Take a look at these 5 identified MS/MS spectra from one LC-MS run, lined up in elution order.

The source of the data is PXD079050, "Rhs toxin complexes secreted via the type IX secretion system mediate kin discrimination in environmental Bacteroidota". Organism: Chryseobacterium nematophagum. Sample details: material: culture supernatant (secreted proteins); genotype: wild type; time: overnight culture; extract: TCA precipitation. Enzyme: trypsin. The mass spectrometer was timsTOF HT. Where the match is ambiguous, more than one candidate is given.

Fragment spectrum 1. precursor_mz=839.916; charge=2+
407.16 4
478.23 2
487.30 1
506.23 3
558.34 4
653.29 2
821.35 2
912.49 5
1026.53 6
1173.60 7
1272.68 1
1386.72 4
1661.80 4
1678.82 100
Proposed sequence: YENVFNAPADAPSKR
Match confidence: almost certain
Chemical formula: C74H111N21O24
Explained peaks: 407.16: b3, 478.23: a4, 487.30: y4, 506.23: b4, 558.34: y5, 653.29: b5, 821.35: b7-17, 912.49: y9, 1026.53: y10, 1173.60: y11, 1272.68: y12, 1386.72: y13, 1678.82: prec

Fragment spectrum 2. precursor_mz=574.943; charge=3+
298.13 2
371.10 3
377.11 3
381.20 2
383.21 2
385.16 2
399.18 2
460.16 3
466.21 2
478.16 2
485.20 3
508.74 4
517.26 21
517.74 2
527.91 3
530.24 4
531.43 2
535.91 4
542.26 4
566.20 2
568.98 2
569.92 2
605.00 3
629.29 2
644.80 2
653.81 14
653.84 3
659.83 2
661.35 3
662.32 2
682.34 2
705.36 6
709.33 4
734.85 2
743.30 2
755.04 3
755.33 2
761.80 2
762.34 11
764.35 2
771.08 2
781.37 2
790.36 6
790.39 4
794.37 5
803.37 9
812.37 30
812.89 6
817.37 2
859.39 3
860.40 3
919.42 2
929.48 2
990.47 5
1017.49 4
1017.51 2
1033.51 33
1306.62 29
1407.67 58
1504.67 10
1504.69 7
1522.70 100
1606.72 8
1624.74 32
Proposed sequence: VTDTC(cam)IPEEEAFRR
Match confidence: highly likely
Chemical formula: C72H115N21O26S
Explained peaks: 399.18: b4-18, 478.16: TDTC(cam) internal, 508.74: y8-17(2+), 517.26: y8(2+), 644.80: y10-18(2+), 653.81: y10(2+), 661.35: y5-17, 790.39: y6-17, 803.37: y13-18(2+), 812.37: y13(2+), 919.42: y7-17, 1033.51: y8, 1306.62: y10, 1407.67: y11, 1504.69: y12-18, 1522.70: y12, 1606.72: y13-17

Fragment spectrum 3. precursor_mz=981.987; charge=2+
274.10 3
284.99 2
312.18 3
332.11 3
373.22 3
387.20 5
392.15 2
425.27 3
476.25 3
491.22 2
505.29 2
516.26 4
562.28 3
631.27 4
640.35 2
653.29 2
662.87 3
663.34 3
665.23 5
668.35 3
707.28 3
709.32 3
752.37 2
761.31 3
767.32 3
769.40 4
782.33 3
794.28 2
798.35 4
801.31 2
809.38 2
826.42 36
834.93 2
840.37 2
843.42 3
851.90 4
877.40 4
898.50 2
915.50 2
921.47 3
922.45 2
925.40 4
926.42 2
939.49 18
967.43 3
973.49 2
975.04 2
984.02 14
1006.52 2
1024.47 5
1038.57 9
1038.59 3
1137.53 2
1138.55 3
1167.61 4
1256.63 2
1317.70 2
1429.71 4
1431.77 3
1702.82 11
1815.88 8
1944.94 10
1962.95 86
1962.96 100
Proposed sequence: FIGSEDFEVLGTNEIHR
Match confidence: almost certain
Chemical formula: C87H131N23O29; Protein's organism: Chryseobacterium nematophagum
Explained peaks: 274.10: GSE internal, 312.18: y2, 332.11: SED internal, 387.20: b4-18, 425.27: y3, 491.22: DFEV internal, 631.27: b6-18, 668.35: y5, 752.37: y6-17, 769.40: y6, 809.38: y7-17, 826.42: y7, 851.90: y15(2+), 921.47: y8-18, 925.40: b8, 939.49: y8, 1024.47: b9, 1038.57: y9, 1137.53: b10, 1167.61: y10, 1429.71: y12, 1702.82: y15, 1815.88: y16, 1962.96: prec

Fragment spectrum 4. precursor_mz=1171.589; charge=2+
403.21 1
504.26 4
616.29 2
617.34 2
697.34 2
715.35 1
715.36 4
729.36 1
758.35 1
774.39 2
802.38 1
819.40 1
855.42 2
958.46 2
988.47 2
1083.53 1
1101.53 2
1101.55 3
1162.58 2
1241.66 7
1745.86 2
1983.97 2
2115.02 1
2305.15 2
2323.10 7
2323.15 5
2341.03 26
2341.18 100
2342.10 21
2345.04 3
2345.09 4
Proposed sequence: ATSVEQVSADIPEGVEIITMPR
Match confidence: highly likely
Chemical formula: C100H168N26O36S
Explained peaks: 403.21: y3, 504.26: y4, 616.29: b6, 617.34: y5, 715.36: b7, 802.38: b8, 855.42: b9-18, 988.47: b10, 1083.53: b11-18, 1101.55: b11, 1162.58: prec-18(2+), 1241.66: y11, 1983.97: y18

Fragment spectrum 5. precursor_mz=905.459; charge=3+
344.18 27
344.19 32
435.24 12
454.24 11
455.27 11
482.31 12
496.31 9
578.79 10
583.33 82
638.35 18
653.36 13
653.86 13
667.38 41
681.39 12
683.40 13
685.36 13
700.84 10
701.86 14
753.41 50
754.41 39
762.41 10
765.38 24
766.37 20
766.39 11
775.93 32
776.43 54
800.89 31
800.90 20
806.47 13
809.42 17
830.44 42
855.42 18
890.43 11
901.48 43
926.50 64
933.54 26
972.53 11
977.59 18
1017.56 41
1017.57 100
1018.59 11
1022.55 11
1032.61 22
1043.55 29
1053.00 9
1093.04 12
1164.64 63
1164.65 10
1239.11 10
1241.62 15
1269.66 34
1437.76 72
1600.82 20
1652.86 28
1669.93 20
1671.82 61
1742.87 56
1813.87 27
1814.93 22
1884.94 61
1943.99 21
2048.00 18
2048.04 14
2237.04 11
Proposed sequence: SIHPHPTVSEAIMEAAAAAYGEVIHI
Match confidence: highly likely
Chemical formula: C121H188N32O37S; Protein's organism: Chryseobacterium nematophagum
Explained peaks: 435.24: b4, 578.79: b11(2+), 667.38: y6, 765.38: b14(2+), 800.89: b15(2+), 830.44: y7, 901.48: y8, 972.53: y9, 1043.55: y10, 1053.00: b21(2+), 1269.66: b12, 1671.82: b16, 1742.87: b17, 1813.87: b18, 1884.94: b19, 2048.00: b20